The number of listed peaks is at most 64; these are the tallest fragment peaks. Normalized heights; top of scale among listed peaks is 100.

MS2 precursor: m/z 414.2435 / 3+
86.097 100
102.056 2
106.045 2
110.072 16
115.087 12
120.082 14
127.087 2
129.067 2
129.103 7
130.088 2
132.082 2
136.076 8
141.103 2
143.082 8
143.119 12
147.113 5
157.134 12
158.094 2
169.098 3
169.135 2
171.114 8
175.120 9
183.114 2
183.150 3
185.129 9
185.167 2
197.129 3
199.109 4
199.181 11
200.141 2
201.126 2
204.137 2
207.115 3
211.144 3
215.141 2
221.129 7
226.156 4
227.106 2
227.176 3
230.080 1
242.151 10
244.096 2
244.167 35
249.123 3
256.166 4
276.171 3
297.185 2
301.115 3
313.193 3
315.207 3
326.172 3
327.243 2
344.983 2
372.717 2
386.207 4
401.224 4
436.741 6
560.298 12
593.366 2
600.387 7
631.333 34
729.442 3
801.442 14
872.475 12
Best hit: AAILAGIAFHTR - 99%
Chemical formula: C57H93N17O14
Theoretical neutral mass: 1239.7088 Da
Precursor mass error: -0.1 ppm
Matched intensity: 68%
Backbone bonds with an ion: 10 of 11
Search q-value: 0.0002
Measured neutral mass: 1239.709 Da
Peak identities: 175.120 is y1; 276.171 is y2; 207.115 is y3++; 560.298 is y4; 631.333 is y5; 372.717 is y6++; 801.442 is y7; 401.224 is y7++; 872.475 is y8; 436.741 is y8++; 143.082 is b2; 256.166 is b3; 158.094 is y1-NH3; 115.087 is a2; 129.067 is internal-AG; 143.119 is internal-GI-CO; 157.134 is internal-AI-CO; 171.114 is internal-GI; 185.129 is internal-AI; 199.181 is internal-IL-CO; 227.176 is internal-IL; 242.151 is internal-LAG; 86.097 is imm. L/I; 110.072 is imm. H; 120.082 is imm. F

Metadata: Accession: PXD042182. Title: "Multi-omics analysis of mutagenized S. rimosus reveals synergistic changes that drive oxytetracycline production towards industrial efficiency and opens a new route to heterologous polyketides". The sample material stems from Streptomyces rimosus subsp. rimosus. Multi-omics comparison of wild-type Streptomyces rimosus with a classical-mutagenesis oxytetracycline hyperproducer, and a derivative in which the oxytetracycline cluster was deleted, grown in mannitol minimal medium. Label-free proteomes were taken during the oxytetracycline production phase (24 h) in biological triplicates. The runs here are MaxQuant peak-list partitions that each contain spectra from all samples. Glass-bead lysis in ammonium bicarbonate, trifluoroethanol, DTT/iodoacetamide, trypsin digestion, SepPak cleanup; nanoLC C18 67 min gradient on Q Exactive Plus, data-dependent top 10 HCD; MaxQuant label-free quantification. The sample: material: cells. Protease for the digest: trypsin. Multiply charged fragments may be listed at their singly charged m/z, since the data were charge-deconvoluted.